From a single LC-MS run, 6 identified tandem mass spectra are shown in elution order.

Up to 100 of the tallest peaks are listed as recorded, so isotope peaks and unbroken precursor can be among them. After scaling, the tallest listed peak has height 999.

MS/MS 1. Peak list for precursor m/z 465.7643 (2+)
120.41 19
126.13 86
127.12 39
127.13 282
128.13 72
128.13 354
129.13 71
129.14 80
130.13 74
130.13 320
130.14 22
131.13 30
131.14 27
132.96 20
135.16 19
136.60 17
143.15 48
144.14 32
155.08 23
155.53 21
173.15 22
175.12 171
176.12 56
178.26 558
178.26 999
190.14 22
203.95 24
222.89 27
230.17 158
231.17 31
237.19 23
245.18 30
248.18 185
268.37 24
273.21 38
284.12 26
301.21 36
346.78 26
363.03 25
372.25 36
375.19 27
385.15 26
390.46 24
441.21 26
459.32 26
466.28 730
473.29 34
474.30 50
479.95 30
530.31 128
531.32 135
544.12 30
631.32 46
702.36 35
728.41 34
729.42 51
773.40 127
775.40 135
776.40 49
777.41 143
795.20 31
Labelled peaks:
175.12 y1
301.21 b1
372.25 b2
473.29 b3
530.31 b4
441.21 y4-NH3
273.21 a1
230.17 whole tag
126.13 reporter
127.12 reporter
127.13 reporter
128.13 reporter
128.13 reporter
129.13 reporter
129.14 reporter
130.13 reporter
130.14 reporter
131.14 reporter
176.12 y1 isotope
231.17 whole tag isotope
Candidates, best first: {"(tmt)-AATGPER": "high, 90%"}

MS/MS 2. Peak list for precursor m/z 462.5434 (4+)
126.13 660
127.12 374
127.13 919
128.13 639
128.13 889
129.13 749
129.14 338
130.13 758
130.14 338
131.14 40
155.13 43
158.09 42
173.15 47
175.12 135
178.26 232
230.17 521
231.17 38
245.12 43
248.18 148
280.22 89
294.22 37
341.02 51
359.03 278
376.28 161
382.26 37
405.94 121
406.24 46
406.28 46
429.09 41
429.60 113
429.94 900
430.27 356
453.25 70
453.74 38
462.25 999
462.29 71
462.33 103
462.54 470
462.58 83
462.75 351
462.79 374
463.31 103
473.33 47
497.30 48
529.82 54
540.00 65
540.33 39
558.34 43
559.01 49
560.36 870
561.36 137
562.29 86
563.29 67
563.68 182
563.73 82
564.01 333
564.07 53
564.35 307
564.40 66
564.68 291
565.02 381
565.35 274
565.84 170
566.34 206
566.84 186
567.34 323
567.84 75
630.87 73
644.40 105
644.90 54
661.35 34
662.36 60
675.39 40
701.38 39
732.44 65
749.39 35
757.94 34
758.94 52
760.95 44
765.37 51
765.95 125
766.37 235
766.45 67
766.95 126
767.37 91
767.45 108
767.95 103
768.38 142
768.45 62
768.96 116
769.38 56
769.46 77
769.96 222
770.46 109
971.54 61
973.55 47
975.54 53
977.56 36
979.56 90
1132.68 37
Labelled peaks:
376.28 y1
560.36 y3
675.39 y4
630.87 y8++
294.22 b1++
644.40 b6++
429.94 b6+++
462.54 p++++
230.17 whole tag
126.13 reporter
127.12 reporter
127.13 reporter
128.13 reporter
128.13 reporter
129.13 reporter
129.14 reporter
130.13 reporter
130.14 reporter
131.14 reporter
231.17 whole tag isotope
430.27 b6+++ isotope
462.79 p++++ isotope
561.36 y3 isotope
644.90 b6++ isotope
Candidates, best first: {"(tmt)-K(tmt)GGNK(tmt)DPSK(tmt)": "high, 95%"}

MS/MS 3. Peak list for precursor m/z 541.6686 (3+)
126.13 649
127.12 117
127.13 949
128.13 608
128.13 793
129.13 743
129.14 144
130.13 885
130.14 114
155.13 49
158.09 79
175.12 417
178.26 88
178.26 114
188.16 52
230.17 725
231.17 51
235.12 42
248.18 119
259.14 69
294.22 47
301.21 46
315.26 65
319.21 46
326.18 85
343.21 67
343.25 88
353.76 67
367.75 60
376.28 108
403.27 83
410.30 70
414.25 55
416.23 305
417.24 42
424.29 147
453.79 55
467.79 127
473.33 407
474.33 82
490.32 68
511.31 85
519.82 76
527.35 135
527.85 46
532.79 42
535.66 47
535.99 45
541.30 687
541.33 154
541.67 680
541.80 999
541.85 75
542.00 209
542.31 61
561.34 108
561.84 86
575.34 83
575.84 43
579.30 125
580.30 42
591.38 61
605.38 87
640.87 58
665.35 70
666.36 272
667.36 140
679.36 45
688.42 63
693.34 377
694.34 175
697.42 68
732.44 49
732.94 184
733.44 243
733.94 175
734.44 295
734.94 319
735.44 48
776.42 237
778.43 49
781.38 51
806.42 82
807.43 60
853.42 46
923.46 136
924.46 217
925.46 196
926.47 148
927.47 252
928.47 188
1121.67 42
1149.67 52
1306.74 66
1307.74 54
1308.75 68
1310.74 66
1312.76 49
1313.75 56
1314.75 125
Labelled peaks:
175.12 y1
343.21 y3
414.25 y4
679.36 y6
776.42 y7
640.87 y9++
343.25 b1
490.32 b2
424.29 b3++
605.38 b6++
158.09 y1-NH3
326.18 y3-NH3
315.26 a1
535.66 p-H2O+++
541.67 p+++
230.17 whole tag
126.13 reporter
127.12 reporter
127.13 reporter
128.13 reporter
128.13 reporter
129.13 reporter
129.14 reporter
130.13 reporter
130.14 reporter
231.17 whole tag isotope
535.99 p-H2O+++ isotope
542.00 p+++ isotope
Candidates, best first: {"(tmt)-LFK(tmt)PHQAPAR": "high, 95%"}

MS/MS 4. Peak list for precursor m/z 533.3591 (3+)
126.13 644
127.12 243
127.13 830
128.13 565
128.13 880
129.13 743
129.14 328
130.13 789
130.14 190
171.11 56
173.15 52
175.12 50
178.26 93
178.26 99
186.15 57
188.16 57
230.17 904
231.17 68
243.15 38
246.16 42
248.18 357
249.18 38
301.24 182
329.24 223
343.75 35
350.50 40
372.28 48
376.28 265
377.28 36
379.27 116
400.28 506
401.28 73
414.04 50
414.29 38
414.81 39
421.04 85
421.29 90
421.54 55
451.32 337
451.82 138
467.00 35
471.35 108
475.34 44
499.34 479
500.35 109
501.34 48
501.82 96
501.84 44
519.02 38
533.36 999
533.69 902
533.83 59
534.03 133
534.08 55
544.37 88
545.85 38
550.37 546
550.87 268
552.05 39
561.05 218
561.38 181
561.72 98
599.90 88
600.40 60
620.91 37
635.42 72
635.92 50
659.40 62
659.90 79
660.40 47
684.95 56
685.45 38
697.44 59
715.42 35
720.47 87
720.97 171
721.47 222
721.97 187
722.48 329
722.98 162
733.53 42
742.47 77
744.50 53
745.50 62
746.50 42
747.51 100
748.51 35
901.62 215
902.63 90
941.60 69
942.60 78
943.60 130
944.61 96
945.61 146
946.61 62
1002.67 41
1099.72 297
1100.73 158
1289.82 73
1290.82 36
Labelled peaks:
376.28 y1
733.53 y2
901.62 y4
451.32 y4++
1002.67 y5
1099.72 y6
550.37 y6++
599.90 y7++
635.42 y8++
329.24 b1
400.28 b2
499.34 b3
697.44 b5
301.24 a1
372.28 a2
471.35 a3
533.36 p+++
230.17 whole tag
126.13 reporter
127.12 reporter
127.13 reporter
128.13 reporter
128.13 reporter
129.13 reporter
129.14 reporter
130.13 reporter
130.14 reporter
231.17 whole tag isotope
377.28 y1 isotope
401.28 b2 isotope
451.82 y4++ isotope
500.35 b3 isotope
533.69 p+++ isotope
534.03 p+++ 2nd isotope
550.87 y6++ isotope
600.40 y7++ isotope
635.92 y8++ isotope
902.63 y4 isotope
1100.73 y6 isotope
Candidates, best first: {"(tmt)-VAVPTPAK(tmt)K(tmt)": "very high, 99%"}

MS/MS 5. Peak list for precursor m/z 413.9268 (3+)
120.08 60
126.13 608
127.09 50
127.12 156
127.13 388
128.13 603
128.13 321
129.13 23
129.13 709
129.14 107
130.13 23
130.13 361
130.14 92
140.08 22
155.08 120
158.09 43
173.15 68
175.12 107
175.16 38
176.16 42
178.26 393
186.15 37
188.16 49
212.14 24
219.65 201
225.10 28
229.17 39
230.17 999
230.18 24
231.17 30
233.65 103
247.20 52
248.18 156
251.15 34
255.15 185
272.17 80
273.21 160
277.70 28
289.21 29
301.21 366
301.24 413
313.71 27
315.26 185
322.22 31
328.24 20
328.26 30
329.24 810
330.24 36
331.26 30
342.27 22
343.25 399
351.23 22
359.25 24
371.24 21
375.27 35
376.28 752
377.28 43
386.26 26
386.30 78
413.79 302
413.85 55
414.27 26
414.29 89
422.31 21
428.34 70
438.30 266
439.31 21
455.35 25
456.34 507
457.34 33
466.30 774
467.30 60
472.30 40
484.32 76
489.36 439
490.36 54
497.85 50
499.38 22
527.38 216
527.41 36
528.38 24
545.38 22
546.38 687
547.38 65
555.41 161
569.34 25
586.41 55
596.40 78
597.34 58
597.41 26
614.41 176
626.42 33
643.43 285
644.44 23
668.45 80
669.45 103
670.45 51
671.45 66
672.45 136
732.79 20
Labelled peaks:
376.28 y1
489.36 y2
546.38 y3
643.43 y4
322.22 y4++
329.24 b1
466.30 b2
233.65 b2++
597.34 b3
359.25 y1-NH3
301.24 a1
438.30 a2
569.34 a3
127.09 internal-PG-CO
155.08 internal-PG
230.17 whole tag
126.13 reporter
127.12 reporter
127.13 reporter
128.13 reporter
128.13 reporter
129.13 reporter
129.13 reporter
129.14 reporter
130.13 reporter
130.13 reporter
130.14 reporter
231.17 whole tag isotope
330.24 b1 isotope
377.28 y1 isotope
439.31 a2 isotope
467.30 b2 isotope
490.36 y2 isotope
547.38 y3 isotope
644.44 y4 isotope
Candidates, best first: {"(tmt)-VHMPGLK(tmt)": "high, 95%"}

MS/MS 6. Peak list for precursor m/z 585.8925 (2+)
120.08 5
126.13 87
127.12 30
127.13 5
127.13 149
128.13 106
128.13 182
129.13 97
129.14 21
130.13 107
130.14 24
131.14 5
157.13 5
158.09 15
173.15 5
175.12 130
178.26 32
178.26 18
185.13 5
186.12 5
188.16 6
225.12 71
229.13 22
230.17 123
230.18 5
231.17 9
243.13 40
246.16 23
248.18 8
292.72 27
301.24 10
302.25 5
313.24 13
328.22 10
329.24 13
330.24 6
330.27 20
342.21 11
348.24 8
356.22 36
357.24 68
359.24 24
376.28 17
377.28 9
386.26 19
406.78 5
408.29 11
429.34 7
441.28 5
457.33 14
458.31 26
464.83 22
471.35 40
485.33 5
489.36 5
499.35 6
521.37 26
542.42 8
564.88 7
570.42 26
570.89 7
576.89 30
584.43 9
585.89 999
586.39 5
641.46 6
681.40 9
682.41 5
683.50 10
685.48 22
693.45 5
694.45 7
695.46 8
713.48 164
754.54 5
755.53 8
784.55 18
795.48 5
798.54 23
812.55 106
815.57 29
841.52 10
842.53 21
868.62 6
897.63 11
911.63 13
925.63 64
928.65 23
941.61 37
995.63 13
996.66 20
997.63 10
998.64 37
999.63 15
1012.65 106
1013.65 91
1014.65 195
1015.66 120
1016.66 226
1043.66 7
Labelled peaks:
175.12 y1
246.16 y2
359.24 y3
458.31 y4
815.57 y5
408.29 y5++
928.65 y6
464.83 y6++
521.37 y7++
243.13 b2
356.22 b3
713.48 b4
357.24 b4++
812.55 b5
406.78 b5++
925.63 b6
996.66 b7
158.09 y1-NH3
229.13 y2-NH3
342.21 y3-NH3
441.28 y4-NH3
798.54 y5-NH3
911.63 y6-NH3
225.12 b2-H2O
695.46 b4-H2O
348.24 b4-H2O++
328.22 a3
685.48 a4
784.55 a5
897.63 a6
576.89 p-H2O++
585.89 p++
157.13 internal-LA-CO
185.13 internal-LA
429.34 internal-K(tmt)V-CO
457.33 internal-K(tmt)V
471.35 internal-LK(tmt)
570.42 internal-LK(tmt)V
584.43 internal-ILK(tmt)
641.46 internal-K(tmt)VLA
683.50 internal-ILK(tmt)V
230.17 whole tag
126.13 reporter
127.12 reporter
127.13 reporter
127.13 reporter
128.13 reporter
128.13 reporter
129.13 reporter
129.14 reporter
130.13 reporter
130.14 reporter
131.14 reporter
231.17 whole tag isotope
586.39 p++ isotope
Candidates, best first: {"(ac)-SILK(tmt)VLAR": "very high, 99%"}

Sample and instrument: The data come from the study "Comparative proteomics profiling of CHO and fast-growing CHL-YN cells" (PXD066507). The sample analysed here came from Cricetulus griseus. Recorded for this sample: tmt channels: CHO-K1-IgG cells, CHL-YN-IgG cells, lung tissue (triplicates); fraction: 23. Cleavage enzyme: trypsin. Tandem mass spectra were obtained on Orbitrap Fusion Lumos by means of HCD fragmentation.